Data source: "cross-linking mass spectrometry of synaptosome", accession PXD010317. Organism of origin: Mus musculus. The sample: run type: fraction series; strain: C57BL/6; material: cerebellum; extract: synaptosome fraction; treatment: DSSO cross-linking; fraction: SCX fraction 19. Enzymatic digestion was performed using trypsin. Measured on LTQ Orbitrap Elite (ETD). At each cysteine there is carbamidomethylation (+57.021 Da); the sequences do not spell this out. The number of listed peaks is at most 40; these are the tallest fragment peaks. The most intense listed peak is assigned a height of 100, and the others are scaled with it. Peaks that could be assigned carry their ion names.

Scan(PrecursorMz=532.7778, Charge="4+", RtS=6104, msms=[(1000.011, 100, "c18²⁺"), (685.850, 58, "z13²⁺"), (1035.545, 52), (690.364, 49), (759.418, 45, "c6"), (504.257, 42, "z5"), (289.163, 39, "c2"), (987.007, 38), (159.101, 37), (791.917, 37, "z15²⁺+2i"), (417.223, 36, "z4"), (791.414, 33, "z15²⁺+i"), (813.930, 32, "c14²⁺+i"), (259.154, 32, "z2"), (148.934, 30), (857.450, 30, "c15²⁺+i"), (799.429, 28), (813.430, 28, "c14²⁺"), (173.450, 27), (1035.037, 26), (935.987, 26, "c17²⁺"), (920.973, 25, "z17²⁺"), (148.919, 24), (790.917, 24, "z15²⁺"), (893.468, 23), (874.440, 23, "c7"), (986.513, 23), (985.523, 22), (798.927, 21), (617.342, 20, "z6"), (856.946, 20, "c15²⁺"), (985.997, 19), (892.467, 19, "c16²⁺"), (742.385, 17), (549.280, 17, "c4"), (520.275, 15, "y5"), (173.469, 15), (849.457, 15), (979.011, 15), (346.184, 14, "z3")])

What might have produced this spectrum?
RDYPLPDVAHVTMLSASQK, firm, 99%

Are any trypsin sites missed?
1 missed: after R1.